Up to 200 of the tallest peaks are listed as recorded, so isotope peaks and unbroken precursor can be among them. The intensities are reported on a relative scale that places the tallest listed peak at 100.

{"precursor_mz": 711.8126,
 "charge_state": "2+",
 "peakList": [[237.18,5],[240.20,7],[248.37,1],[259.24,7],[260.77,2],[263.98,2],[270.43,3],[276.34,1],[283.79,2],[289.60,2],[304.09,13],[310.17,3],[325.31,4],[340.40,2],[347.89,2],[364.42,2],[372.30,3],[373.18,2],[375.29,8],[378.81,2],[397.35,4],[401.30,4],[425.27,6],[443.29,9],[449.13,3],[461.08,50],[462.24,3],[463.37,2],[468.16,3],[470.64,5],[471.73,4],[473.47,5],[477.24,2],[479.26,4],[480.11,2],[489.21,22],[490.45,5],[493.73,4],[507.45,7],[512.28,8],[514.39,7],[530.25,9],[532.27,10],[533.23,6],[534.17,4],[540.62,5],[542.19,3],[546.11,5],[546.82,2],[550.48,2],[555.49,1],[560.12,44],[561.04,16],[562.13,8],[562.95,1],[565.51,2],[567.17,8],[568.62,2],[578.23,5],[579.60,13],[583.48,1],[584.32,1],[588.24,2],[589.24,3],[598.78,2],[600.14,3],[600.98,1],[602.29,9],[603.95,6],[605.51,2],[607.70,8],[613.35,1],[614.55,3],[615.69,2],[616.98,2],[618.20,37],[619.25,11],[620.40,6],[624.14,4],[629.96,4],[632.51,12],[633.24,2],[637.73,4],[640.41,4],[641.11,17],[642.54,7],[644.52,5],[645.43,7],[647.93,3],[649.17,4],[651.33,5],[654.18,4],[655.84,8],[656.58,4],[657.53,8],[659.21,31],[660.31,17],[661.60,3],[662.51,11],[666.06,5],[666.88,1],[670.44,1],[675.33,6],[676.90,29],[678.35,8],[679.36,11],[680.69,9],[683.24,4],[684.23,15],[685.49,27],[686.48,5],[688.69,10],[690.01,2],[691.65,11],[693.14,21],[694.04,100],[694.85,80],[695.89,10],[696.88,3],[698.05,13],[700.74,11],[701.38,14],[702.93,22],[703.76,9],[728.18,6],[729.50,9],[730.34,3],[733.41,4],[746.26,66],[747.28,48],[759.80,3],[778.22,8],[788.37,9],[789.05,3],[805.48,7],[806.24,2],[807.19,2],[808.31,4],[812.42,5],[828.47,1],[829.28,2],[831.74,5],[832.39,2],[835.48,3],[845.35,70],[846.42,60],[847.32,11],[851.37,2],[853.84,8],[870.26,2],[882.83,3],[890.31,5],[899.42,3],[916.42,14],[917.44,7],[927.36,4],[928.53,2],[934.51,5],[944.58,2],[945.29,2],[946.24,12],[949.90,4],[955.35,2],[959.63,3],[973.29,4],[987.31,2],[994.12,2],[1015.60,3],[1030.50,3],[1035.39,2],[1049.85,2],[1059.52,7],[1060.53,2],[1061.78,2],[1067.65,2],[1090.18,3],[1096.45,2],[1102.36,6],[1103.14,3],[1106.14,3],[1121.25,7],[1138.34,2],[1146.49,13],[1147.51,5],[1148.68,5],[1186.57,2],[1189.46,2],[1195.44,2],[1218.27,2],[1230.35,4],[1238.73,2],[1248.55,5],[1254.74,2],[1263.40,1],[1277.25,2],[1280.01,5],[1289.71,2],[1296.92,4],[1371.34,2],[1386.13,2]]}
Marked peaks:
| m/z | ion |
|---|---|
| 304.09 | y2 |
| 489.21 | y4 |
| 618.20 | y5 |
| 746.26 | y6 |
| 845.35 | y7 |
| 1059.52 | y9 |
| 530.25 | y9++ |
| 1146.49 | y10 |
| 578.23 | b5 |
| 927.36 | y8-NH3 |
| 461.08 | b4-H2O |
| 560.12 | b5-H2O |
| 659.21 | b6-H2O |
| 1102.36 | b10-NH3 |
| 702.93 | parent-H2O++ |
| 462.24 | b4-H2O 13C |
| 561.04 | b5-H2O 13C |
| 619.25 | y5 13C |
| 660.31 | b6-H2O 13C |
| 928.53 | y8-NH3 13C |
| 1060.53 | y9 13C |
| 1147.51 | y10 13C |
Peptide call: EM[Oxidation]SDVVQENAER
Confidence: confident, 99%
Modifications: oxidation on M2
Precursor mass error: +1.0 ppm
Share of listed intensity explained: 28%
Taxon: Ceratopteris richardii

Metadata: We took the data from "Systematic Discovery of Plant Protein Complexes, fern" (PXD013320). Derived from Ceratopteris richardii. Sample conditions: run type: fraction series; material: frond extract; extract: native extract, size exclusion chromatography. The protein sample was treated with trypsin for digestion. Mass spectrometer used: Orbitrap Fusion. Expect fragment mass errors of up to 0.5 m/z.